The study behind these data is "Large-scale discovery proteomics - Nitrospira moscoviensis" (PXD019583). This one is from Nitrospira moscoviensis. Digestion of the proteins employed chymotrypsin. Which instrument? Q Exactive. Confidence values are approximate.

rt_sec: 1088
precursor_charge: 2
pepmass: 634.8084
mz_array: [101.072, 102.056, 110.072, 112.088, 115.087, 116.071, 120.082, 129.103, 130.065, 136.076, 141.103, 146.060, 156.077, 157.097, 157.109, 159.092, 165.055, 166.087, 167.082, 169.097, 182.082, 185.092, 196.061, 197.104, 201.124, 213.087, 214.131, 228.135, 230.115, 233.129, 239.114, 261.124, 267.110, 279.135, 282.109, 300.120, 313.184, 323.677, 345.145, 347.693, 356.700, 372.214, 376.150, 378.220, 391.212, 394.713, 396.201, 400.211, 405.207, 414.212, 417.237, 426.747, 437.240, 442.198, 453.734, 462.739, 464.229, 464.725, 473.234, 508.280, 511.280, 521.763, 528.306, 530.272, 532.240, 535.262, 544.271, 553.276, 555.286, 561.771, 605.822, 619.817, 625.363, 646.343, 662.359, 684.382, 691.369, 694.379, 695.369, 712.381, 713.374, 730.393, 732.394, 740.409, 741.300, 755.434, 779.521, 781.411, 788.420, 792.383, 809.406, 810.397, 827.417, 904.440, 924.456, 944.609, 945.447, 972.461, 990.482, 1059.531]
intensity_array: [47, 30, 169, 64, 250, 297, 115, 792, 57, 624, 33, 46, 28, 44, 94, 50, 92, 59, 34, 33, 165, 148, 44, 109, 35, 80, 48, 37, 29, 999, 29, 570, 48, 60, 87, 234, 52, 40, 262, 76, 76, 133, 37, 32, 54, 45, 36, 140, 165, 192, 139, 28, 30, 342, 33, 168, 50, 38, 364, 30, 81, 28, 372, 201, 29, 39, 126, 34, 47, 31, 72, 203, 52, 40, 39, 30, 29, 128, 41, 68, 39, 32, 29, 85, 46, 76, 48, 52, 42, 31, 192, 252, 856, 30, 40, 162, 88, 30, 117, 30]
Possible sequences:
  RGWKPSDPYY (0.99)
Modified residues: none; Chemical formula: C60H81N15O16; Theoretical neutral mass: 1267.5986 Da; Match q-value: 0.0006; Neutral mass: 1267.602 Da
Peak identities:
| m/z | ion |
|---|---|
| 112.088 | immonium R-NH3 |
| 136.076 | immonium Y |
| 157.097 | internal-PS-CO |
| 159.092 | immonium W |
| 167.082 | internal-PS-H2O |
| 182.082 | y1 |
| 185.092 | internal-PS |
| 197.104 | b2-NH3 |
| 213.087 | internal-DP |
| 214.131 | b2 |
| 233.129 | internal-PY-CO |
| 261.124 | internal-PY |
| 282.109 | internal-PSD-H2O |
| 300.120 | internal-PSD |
| 313.184 | b5^2 |
| 345.145 | y2 |
| 347.693 | b6-H2O^2 |
| 356.700 | b6^2 |
| 372.214 | a3 |
| 376.150 | internal-DPY |
| 400.211 | b3 |
| 405.207 | b7-H2O^2 |
| 414.212 | b7^2 |
| 442.198 | y3 |
| 453.734 | b8-H2O^2 |
| 462.739 | b8^2 |
| 511.280 | b4-NH3 |
| 528.306 | b4 |
| 535.262 | b9-H2O^2 |
| 544.271 | b9^2 |
| 625.363 | b5 |
| 694.379 | b6-H2O |
| 695.369 | b6-NH3 |
| 809.406 | b7-H2O |
| 810.397 | b7-NH3 |
| 827.417 | b7 |